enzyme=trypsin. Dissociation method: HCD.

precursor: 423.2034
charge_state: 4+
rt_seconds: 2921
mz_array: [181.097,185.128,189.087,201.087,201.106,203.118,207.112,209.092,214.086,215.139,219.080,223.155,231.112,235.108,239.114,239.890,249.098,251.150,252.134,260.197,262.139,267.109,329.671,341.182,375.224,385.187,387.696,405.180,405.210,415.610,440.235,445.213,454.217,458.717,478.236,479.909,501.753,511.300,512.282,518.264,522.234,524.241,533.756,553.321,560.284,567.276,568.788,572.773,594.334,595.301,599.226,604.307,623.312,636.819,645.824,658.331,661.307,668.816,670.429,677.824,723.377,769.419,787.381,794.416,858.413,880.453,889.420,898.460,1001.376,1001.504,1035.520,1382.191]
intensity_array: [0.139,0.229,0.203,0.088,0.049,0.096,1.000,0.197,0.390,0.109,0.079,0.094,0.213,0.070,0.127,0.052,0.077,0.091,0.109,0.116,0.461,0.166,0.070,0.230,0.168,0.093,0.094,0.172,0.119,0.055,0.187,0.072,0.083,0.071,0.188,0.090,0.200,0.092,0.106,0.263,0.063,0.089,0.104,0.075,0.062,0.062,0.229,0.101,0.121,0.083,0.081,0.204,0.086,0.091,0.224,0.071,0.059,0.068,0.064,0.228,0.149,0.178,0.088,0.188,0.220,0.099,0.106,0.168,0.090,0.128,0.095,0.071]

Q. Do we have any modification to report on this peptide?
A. The answer is yes: oxidation on M4.

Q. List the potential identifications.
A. TSFM[Oxidation]ATHEKEHLDK 99%

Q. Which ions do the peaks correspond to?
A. b(2)+ 189.087, y(2)+ 262.139, y(3)+ 375.224, y(4)+ 512.282, y(8)++ 518.264, y(9)++ 568.788, y(10)-H2O++ 595.301, y(10)++ 604.307, y(5)-H2O+ 623.312, y(11)-CH4SO++ 645.824, y(11)-H2O++ 668.816, y(11)++ 677.824, y(6)+ 769.419, y(7)-H2O+ 880.453, y(7)+ 898.460, y(8)+ 1035.520
Likely also present: AIEPAEM[Oxidation]NHIK, charge 3, m/z 423.55; its peaks: b(2)+ 185.128, y(2)+ 260.197, y(4)+ 511.300, y(5)+ 658.331, y(6)+ 787.381, y(7)+ 858.413